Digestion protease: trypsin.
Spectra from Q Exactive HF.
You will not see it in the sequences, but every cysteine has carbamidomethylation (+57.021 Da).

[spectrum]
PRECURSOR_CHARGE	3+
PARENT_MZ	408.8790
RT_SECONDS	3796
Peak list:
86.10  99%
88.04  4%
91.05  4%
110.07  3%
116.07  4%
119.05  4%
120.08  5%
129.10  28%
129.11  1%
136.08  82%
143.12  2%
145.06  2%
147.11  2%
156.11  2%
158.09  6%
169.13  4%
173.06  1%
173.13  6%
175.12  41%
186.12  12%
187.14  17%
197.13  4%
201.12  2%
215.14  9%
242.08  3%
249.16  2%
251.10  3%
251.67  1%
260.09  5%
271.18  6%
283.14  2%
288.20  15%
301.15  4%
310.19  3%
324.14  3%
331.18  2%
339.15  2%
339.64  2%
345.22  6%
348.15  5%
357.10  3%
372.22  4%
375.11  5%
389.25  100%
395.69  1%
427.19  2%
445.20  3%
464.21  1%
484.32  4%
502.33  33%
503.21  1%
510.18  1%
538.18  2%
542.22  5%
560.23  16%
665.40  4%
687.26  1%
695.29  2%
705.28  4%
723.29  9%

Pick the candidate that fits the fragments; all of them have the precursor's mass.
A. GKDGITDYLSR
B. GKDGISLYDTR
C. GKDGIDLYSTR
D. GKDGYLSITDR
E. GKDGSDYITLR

E, peptide GKDGSDYITLR.

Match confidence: 0.99
Peak assignments:
  86.10 Imm-L/I
  88.04 Imm-D
  129.11 Imm-R
  136.08 Imm-Y
  145.06 internal GS
  158.09 y1-17
  173.06 internal DG
  175.12 y1
  186.12 b2
  187.14 internal IT-28
  197.13 internal IT-18
  215.14 internal IT
  242.08 internal DGS-18
  251.67 y4^2
  260.09 internal DGS
  271.18 y2-17
  283.14 b3-18
  288.20 y2
  301.15 b3
  372.22 y3-17
  375.11 internal DGSD
  389.25 y3
  427.19 b5-18
  445.20 b5
  484.32 y4-18
  502.33 y4
  542.22 b6-18
  560.23 b6
  665.40 y5
  695.29 a7
  705.28 b7-18
  723.29 b7